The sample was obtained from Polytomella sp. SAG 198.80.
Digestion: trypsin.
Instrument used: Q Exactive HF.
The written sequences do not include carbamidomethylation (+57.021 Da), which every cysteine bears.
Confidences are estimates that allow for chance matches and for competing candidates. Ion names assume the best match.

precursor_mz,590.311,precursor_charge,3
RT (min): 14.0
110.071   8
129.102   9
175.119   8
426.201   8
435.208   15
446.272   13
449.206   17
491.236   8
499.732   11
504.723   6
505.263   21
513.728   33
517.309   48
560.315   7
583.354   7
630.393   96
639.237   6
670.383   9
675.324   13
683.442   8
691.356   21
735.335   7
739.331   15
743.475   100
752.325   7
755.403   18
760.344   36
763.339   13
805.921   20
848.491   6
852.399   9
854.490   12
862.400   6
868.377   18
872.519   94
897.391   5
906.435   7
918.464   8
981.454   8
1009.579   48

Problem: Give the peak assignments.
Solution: [(175.119, "y1 +R"), (446.272, "y4 +VTA"), (517.309, "y5 +A"), (630.393, "y6 +L"), (743.475, "y7 +I"), (872.519, "y8 +E"), (1009.579, "y9 +H"), (691.356, "y12 2+ +DEQ"), (755.403, "y13 2+ +K"), (805.921, "y14 2+ +T"), (760.344, "b7"), (449.206, "b8 2+ +H"), (513.728, "b9 2+ +E"), (560.315, "y10-H2O 2+"), (504.723, "b9-H2O 2+"), (110.071, "H immonium")]

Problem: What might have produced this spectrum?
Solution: SATKDEQHEILAVTAR (confident, 99%)

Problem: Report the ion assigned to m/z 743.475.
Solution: mz=743.475; ion=y7; description=the last 7 residues (ILAVTAR), charge 1+

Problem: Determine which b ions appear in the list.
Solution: b7, b8 and b9.

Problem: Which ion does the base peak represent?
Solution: The ion y7 accounts for m/z 743.475: the last 7 residues (ILAVTAR), charge 1+.

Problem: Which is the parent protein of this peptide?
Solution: Glycerol-3-phosphate acyltransferase, chloroplastic (PPAR00522_LOCUS18372, A0A7S0YPF3, Polytomella parva), residues 373 to 388.